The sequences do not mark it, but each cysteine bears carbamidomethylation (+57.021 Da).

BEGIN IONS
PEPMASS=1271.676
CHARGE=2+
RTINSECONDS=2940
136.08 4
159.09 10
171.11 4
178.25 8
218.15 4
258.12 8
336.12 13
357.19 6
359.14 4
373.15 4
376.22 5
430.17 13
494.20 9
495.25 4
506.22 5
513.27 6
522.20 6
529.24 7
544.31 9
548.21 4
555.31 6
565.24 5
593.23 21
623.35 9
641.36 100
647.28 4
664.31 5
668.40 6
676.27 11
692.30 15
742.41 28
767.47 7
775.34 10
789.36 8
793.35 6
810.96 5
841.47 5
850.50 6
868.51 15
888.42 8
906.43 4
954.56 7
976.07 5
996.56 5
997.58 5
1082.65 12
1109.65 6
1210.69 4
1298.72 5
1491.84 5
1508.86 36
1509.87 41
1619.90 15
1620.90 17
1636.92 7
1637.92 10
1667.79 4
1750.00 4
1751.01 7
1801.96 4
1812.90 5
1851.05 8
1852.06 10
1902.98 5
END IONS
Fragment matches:
- 136.08: imm. Y
- 159.09: imm. W
- 171.11: int. AV
- 218.15: y2+
- 258.12: int. WA
- 336.12: b3+
- 357.19: int. WAV
- 359.14: int. GDW
- 373.15: int. DWA
- 376.22: y4+
- 430.17: int. GDWA
- 494.20: a4+
- 495.25: int. PPASAA
- 522.20: b4+
- 544.31: y6+
- 555.31: int. PLTDK
- 565.24: a5+
- 593.23: b5+
- 623.35: y7-H2O+
- 641.36: y7+
- 664.31: a6+
- 668.40: int. PLTDKL
- 692.30: b6+
- 742.41: y8+
- 775.34: b7-H2O+
- 793.35: b7+
- 841.47: y9+
- 888.42: b8-H2O+
- 906.43: b8+
- 954.56: y10+
- 1082.65: y11+
- 1298.72: y13+
- 1491.84: y15-NH3+
- 1508.86: y15+
- 1509.87: y15+ isotope
- 1619.90: y16-NH3+
- 1620.90: y16-NH3+ isotope
- 1636.92: y16+
- 1637.92: y16+ isotope
- 1750.00: y17+
- 1751.01: y17+ isotope
- 1851.05: y18+
- 1852.06: y18+ isotope
Best hit: YGDWAVTIQPLTDKLVTPPASAAK (high, 99%)
Mods: none; Chemical formula: C117H184N28O35; Cleavages seen: 16 of 23; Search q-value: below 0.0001; Residues the ladder does not order: Y1-D3, P10-L11, T12-D13, P19-A20, S21-A22, A23-K24

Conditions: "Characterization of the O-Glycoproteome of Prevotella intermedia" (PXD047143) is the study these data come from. Source organism: Prevotella intermedia ATCC 25611 = DSM 20706. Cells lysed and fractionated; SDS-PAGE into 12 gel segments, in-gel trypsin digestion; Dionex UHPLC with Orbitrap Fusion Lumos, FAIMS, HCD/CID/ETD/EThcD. Sample conditions: strain: ATCC 25611. The proteins had been digested by trypsin. Instrument: Orbitrap Fusion Lumos.